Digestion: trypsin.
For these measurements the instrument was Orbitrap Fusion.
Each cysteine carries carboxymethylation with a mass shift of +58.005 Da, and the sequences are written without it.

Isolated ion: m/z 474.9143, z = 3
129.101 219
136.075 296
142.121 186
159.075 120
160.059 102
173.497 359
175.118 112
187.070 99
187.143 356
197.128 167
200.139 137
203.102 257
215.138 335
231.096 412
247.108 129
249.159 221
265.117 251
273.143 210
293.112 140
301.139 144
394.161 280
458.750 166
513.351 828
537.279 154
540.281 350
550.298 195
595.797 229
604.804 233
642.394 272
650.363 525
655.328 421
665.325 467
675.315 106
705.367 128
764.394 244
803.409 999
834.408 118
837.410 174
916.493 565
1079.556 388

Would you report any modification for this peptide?
No reportable modification.

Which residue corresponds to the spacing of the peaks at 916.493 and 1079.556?
Delta = 163.063; match: tyrosine (Y) (residue mass 163.063).

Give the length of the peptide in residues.
Number of residues: 11.

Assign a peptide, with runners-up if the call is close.
ITEYLCEPLRK
ID confidence: 99%
Also possible: none found

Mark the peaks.
129.101 [y1-H2O]; 136.075 [Y immonium]; 187.143 [a2]; 197.128 [b2-H2O]; 200.139 [y3-NH3++]; 203.102 [TE-CO internal]; 215.138 [b2]; 231.096 [TE internal]; 265.117 [EY-CO internal]; 293.112 [EY internal]; 394.161 [TEY internal]; 458.750 [y7++]; 513.351 [y4]; 540.281 [y8++]; 595.797 [y9-H2O++]; 604.804 [y9++]; 642.394 [y5]; 655.328 [y10++]; 803.409 [y6]; 916.493 [y7]; 1079.556 [y8]

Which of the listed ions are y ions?
y4, y5, y6, y7, y8, y9 and y10.